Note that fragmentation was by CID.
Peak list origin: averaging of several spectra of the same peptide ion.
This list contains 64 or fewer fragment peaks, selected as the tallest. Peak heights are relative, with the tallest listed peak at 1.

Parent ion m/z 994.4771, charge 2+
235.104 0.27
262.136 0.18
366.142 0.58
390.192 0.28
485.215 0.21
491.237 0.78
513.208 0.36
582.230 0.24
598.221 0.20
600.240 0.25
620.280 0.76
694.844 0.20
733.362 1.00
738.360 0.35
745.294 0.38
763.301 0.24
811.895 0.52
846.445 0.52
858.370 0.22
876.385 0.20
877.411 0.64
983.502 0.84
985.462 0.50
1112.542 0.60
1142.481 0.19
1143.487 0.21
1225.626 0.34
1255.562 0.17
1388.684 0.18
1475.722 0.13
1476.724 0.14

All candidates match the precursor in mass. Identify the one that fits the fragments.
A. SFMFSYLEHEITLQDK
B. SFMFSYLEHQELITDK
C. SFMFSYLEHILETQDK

Choice C (SFMFSYLEHILETQDK). The b and y ions that match come to 19 for A, 18 for B and 23 for C.

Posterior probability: 99%
Fragment annotation:
y6	733.36
y8	983.50
y4	491.24
y5	620.28
y14^2+	877.41
y9	1112.54
b3	366.14
y13^2+	811.90
y7	846.45
parent-18^2+	985.46
b6-18	745.29
b4	513.21
y12^2+	738.36
y10	1225.63
y3	390.19
b2	235.10
b5	600.24
b5-18	582.23
b6	763.30
b7-18	858.37
b9 13C	1143.49
a4	485.22
y11^2+	694.84
b7	876.39
b9	1142.48
y2	262.14
y11	1388.68
b10	1255.56
y12 13C	1476.72
y12	1475.72